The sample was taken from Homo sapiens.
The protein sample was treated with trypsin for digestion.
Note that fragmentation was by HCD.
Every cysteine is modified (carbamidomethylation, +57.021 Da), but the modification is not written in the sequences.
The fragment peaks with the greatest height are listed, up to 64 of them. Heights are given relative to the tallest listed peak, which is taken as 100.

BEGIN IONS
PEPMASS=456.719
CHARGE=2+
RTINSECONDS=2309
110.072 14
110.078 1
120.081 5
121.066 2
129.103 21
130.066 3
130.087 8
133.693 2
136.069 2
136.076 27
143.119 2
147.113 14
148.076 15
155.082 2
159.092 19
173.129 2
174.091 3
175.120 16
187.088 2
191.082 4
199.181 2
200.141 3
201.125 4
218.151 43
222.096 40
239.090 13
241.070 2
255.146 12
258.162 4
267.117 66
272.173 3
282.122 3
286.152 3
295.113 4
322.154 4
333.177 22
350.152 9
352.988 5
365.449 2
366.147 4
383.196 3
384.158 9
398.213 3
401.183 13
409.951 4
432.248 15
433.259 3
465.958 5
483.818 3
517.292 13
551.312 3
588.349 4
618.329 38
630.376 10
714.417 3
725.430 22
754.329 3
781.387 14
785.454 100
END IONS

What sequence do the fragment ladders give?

Precursor m/z 456.719, charge 2+, neutral mass 911.423 Da.

Reading the y ions from the C-terminus, with water plus a proton (19.018) as the start:
y1 147.113: +128.095 = K
y2 218.151: +71.038 = A
y3 333.177: +115.026 = D
y4 432.248: +99.071 = V
y5 618.329: +186.081 = W
y6 781.387: +163.058 = Y
From the last y ion to the whole peptide (MH+): 131.04 = M

MYWVDAK matches; calculated mass 911.421 Da.

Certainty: 0.99
What each peak is:
147.11,y1+
218.15,y2+
333.18,y3+
432.25,y4+
618.33,y5+
781.39,y6+
295.11,b2+
129.10,y1-H2O+
130.09,y1-NH3+
200.14,y2-H2O+
201.13,y2-NH3+
267.12,a2+
322.15,int YW-CO
350.15,int YW
401.18,int WVD
136.08,imm. Y
159.09,imm. W